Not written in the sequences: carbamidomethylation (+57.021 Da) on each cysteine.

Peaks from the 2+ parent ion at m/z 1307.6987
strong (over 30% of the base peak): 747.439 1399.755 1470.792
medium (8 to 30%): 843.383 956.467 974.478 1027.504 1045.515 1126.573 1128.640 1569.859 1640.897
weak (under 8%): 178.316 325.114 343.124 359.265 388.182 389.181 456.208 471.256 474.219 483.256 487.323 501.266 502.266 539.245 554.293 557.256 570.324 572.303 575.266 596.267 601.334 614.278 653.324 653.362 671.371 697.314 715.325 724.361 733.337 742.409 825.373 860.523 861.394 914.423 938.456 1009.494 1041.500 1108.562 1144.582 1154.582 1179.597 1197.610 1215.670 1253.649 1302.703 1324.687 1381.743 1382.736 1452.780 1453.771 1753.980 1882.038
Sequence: DGSTITGTQLAVAPSSPGNLPYQLVK (0.90)
Precursor neutral mass: 2613.383 Da | Order not fixed by the main ion series: D1-I5, G7-T8, P17-N19, P21-Y22, L24-K26
Labelled peaks:
- 343.124: b4-18
- 359.265: y3
- 388.182: internal TGTQ
- 389.181: internal PYQ
- 456.208: b5-18
- 474.219: b5
- 487.323: y4
- 502.266: internal LPYQ
- 557.256: b6-18
- 575.266: b6
- 601.334: internal PYQLV
- 614.278: b7-18
- 715.325: b8-18
- 733.337: b8
- 747.439: y6
- 843.383: b9-18
- 860.523: y7
- 861.394: b9
- 956.467: b10-18
- 974.478: b10
- 1027.504: b11-18
- 1045.515: b11
- 1126.573: b12-18
- 1128.640: y10
- 1144.582: b12
- 1197.610: b13-18
- 1215.670: y11
- 1302.703: y12
- 1381.743: y13-18
- 1382.736: y13-17
- 1399.755: y13
- 1452.780: y14-18
- 1453.771: y14-17
- 1470.792: y14
- 1569.859: y15
- 1640.897: y16
- 1753.980: y17
- 1882.038: y18

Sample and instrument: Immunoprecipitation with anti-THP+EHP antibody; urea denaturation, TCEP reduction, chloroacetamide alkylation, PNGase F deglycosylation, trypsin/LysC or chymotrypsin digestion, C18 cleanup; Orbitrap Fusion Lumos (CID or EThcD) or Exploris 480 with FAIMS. Conditions of this sample: organism: Homo sapiens; method: Orbitrap Fusion Lumos, trypsin digest, EThcD. The peptides come from proteins digested with trypsin. Fragmentation = HCD.